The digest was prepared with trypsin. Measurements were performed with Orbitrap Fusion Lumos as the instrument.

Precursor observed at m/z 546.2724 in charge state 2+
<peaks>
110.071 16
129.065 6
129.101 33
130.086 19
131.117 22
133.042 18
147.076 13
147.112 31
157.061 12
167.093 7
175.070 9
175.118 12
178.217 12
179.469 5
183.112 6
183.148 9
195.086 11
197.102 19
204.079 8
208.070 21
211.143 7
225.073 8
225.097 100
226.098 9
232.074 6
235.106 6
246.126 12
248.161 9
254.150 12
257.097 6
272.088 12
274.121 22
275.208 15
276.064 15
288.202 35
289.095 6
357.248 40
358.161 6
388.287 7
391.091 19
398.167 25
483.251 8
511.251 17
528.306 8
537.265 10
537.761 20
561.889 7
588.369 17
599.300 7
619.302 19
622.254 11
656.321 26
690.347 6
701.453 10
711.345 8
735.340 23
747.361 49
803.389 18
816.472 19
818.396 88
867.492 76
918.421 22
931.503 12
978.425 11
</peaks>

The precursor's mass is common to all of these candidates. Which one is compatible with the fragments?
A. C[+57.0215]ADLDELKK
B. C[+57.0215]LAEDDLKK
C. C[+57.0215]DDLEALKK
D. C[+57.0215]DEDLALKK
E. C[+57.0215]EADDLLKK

Selected: C, C[+57.0215]DDLEALKK. Series b and y, matched ions: 5 for A, 5 for B, 9 for C, 6 for D and 4 for E.

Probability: 99%
Ion assignments:
129.101	y1-H2O
130.086	y1-NH3
133.042	a1
147.112	y1
275.208	y2
276.064	b2
388.287	y3
391.091	b3
537.265	p-H2O++
537.761	p-NH3++
588.369	y5
701.453	y6
816.472	y7
931.503	y8
Another precursor seems to contribute: LC[+57.0215]AGASEDIR, charge 2, m/z 546.26; its peaks: y1 175.118, b2 274.121, y2 288.202, y5 619.302, y7 747.361, y8 818.396, y9 978.425